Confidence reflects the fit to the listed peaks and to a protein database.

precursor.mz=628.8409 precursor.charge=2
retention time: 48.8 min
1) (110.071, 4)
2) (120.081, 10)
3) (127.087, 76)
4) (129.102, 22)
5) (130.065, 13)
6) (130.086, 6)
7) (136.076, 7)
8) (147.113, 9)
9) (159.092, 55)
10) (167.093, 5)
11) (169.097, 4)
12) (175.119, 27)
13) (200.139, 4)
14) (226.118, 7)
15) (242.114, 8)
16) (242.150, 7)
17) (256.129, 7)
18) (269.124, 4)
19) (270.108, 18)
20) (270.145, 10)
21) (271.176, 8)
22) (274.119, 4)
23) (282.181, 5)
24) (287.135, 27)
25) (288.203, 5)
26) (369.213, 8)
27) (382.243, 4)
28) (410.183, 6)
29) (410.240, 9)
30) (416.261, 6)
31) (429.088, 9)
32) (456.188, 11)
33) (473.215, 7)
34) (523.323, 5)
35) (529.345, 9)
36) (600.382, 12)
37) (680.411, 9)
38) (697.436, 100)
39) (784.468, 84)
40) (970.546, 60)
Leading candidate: [Carbamyl]-DKWSPALQIR
Assignment confidence: 99%
Formula: C56H89N17O16; Matched intensity: 71%; Cleavages seen: 8 of 9; Precursor neutral mass: 1255.667 Da; Order taken from the database: D1-K2
Peak identities: W immonium (159.09), int PA (169.10), y(1)+ (175.12), int LQ (242.15), int SPA (256.13), b(2)-H2O+ (269.12), b(2)-NH3+ (270.11), y(2)-NH3+ (271.18), int WS (274.12), int PAL (282.18), b(2)+ (287.14), y(2)+ (288.20), int SPAL (369.21), int PALQ (410.24), y(3)+ (416.26), b(3)-NH3+ (456.19), b(3)+ (473.22), int PALQI (523.32), y(4)+ (529.35), y(5)+ (600.38), y(6)-NH3+ (680.41), y(6)+ (697.44), y(7)+ (784.47), y(8)+ (970.55)

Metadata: Source organism: Homo sapiens. Sample conditions: clinical group: histologically normal; time: adult; material: platelets; extract: SDS-PAGE gel protein fractionation; method: gel fractionation, LTQ Orbitrap Velos; fraction: 05. Proteolysis: trypsin. MS/MS fragmentation: HCD.